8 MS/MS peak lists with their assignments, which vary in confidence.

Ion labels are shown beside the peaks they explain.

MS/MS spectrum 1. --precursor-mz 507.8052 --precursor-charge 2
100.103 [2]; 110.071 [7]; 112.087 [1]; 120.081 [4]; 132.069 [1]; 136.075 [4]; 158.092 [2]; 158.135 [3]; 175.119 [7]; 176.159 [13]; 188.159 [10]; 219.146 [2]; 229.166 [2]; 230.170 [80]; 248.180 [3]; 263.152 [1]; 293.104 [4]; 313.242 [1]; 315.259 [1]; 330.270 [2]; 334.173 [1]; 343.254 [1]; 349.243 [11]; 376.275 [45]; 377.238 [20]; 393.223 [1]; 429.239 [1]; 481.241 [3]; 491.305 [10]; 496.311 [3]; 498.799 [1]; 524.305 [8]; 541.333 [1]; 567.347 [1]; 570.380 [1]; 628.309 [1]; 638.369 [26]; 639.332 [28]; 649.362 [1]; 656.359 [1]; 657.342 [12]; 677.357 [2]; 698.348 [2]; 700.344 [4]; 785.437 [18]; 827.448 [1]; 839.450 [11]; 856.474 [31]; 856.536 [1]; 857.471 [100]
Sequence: no confident match
Precursor neutral mass: 1013.596 Da

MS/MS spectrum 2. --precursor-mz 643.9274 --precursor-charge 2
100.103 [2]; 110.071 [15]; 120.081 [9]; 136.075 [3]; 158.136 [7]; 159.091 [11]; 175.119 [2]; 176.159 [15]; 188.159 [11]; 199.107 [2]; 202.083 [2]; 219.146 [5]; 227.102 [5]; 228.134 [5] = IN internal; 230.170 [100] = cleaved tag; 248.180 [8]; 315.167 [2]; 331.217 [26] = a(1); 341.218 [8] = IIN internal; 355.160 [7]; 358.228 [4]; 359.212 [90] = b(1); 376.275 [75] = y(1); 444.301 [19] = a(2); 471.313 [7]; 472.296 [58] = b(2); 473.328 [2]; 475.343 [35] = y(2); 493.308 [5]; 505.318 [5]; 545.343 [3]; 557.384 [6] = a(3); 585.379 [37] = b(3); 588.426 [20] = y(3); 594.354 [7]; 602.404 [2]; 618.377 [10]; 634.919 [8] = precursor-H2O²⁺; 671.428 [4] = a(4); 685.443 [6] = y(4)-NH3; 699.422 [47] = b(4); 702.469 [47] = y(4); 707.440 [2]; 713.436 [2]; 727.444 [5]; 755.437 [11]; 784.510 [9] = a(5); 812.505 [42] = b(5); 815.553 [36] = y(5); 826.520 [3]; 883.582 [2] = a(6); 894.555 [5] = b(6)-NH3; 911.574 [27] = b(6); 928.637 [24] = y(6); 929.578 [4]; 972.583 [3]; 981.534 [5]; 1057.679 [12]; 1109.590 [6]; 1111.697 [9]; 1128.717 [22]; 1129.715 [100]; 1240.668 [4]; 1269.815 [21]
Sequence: [TMT6plex]-EIINLVK[TMT6plex] 75%; alternatively [TMT6plex]-EILNLVK[TMT6plex] 20%
Mass alone cannot separate the I and L versions.
Precursor neutral mass: 1285.840 Da

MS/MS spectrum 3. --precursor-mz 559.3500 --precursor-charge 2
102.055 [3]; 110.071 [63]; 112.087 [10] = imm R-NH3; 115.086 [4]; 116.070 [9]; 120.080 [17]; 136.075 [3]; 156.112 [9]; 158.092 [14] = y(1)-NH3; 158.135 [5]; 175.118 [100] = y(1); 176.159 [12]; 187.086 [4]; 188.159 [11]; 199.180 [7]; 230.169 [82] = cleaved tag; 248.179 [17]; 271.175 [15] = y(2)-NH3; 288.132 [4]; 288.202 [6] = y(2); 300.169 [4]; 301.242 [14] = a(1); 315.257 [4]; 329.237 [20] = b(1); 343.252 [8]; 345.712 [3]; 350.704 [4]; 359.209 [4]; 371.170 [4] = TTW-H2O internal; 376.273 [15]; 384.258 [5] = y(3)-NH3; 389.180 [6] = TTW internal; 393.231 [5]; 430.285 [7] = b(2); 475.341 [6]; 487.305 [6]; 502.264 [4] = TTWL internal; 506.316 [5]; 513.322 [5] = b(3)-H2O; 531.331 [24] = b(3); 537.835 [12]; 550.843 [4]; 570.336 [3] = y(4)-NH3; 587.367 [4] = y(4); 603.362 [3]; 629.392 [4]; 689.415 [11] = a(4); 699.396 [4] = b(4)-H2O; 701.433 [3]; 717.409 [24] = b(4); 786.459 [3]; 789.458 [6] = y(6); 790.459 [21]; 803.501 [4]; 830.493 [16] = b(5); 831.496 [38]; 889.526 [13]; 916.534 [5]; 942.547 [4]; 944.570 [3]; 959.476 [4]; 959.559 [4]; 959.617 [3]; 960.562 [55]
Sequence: [TMT6plex]-VTTWLIR 90%
Molecular formula: C50[13C]4H89N12[15N]O12; Precursor neutral mass: 1116.685 Da; Stretches of unproven order: none

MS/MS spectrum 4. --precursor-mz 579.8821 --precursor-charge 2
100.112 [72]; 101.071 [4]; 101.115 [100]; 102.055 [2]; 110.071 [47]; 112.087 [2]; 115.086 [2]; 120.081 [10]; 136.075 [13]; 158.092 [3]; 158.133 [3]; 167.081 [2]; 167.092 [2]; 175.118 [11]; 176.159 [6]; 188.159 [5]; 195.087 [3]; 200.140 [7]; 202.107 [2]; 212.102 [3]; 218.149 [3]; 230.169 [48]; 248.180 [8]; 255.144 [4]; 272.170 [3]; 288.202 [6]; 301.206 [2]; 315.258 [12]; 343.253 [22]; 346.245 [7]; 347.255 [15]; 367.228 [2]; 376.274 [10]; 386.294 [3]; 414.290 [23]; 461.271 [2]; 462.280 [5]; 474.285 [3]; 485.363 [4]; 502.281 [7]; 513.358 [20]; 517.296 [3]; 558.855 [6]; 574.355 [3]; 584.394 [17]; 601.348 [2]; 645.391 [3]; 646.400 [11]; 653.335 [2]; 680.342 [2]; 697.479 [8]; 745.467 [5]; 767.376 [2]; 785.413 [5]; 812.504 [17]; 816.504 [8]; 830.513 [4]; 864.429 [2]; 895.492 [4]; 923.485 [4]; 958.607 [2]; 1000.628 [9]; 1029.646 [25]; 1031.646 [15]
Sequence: no peptide assigned
Precursor neutral mass: 1157.750 Da

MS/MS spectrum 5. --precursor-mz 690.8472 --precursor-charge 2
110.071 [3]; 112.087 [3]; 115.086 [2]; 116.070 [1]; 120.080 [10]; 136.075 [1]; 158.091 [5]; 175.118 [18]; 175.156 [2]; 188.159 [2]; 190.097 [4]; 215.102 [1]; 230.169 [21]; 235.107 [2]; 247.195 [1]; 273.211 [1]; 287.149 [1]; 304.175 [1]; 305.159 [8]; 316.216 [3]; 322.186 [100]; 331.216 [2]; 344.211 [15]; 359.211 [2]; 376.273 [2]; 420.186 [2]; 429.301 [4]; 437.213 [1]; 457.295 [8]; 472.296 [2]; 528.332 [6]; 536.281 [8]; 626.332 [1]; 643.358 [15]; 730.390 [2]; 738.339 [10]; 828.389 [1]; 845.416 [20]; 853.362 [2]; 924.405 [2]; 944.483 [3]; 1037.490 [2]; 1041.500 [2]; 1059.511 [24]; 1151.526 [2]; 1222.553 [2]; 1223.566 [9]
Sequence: no peptide assigned
Precursor neutral mass: 1379.680 Da

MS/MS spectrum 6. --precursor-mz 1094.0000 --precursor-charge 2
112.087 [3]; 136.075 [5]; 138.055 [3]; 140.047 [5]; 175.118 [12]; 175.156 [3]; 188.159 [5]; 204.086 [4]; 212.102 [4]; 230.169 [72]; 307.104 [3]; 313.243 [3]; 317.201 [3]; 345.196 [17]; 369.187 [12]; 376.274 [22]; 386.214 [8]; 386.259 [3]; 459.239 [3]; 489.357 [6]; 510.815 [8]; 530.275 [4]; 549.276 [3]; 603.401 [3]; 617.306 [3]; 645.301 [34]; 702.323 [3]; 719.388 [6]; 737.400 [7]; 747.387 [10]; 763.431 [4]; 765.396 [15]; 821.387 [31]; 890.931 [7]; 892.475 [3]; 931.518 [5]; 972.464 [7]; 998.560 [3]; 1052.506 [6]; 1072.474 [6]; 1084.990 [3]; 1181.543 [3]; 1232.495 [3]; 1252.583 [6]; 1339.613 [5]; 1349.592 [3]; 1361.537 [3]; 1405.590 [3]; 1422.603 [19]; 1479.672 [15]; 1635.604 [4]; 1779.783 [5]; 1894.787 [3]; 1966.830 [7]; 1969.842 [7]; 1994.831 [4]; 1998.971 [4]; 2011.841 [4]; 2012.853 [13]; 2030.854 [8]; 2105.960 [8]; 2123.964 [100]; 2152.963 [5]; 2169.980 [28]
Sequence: not identified
Precursor neutral mass: 2185.985 Da

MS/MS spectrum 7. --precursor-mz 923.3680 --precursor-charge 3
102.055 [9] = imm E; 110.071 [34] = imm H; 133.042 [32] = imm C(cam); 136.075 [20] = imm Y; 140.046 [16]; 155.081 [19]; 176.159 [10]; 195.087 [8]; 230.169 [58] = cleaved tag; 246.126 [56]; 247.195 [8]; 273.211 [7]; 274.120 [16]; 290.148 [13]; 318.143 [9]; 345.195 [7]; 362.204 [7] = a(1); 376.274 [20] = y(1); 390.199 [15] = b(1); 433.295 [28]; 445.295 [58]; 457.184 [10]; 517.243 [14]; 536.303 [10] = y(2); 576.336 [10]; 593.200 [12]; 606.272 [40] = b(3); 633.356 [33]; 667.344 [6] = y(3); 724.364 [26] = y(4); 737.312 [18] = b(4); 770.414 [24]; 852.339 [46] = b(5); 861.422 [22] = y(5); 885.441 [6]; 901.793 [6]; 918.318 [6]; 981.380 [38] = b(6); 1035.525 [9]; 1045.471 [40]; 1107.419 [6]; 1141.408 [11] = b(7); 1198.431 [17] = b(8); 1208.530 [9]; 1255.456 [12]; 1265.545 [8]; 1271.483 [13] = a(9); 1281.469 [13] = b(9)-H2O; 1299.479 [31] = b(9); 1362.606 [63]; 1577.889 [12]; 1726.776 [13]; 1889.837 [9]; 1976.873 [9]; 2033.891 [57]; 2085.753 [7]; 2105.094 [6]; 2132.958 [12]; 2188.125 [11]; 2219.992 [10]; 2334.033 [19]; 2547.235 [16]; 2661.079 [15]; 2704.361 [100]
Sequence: [TMT6plex]-C[Carbamidomethyl]TDMDEC[Carbamidomethyl]GTP[Oxidation]GYC[Carbamidomethyl]DHGMC[Carbamidomethyl]K[TMT6plex] 99%
Molecular formula: C103[13C]8H172N28[15N]2O40S6; Precursor neutral mass: 2767.082 Da; Stretches of unproven order: T2-D3, P10-D14

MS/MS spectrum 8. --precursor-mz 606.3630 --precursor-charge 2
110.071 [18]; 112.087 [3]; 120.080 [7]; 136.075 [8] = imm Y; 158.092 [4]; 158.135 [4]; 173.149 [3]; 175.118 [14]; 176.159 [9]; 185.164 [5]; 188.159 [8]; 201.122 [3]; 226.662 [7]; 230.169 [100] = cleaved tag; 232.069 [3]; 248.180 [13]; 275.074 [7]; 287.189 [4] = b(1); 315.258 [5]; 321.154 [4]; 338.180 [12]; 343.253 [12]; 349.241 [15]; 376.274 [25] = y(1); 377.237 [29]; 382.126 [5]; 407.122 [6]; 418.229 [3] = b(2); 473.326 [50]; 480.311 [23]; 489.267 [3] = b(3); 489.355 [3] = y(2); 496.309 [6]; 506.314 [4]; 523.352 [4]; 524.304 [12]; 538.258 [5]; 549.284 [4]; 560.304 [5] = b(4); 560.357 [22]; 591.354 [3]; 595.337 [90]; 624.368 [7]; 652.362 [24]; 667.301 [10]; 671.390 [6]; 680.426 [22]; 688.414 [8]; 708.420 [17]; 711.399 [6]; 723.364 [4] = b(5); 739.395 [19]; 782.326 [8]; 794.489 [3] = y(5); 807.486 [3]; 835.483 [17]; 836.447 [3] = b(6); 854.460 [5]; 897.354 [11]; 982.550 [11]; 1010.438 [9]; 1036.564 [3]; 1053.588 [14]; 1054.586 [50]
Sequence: [TMT6plex]-GMAAYLK[TMT6plex] 80%
Precursor neutral mass: 1210.711 Da

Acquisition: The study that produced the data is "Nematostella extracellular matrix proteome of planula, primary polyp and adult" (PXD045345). The specimen is from Nematostella vectensis. The sample was digested using trypsin. Acquisition was done on Q Exactive.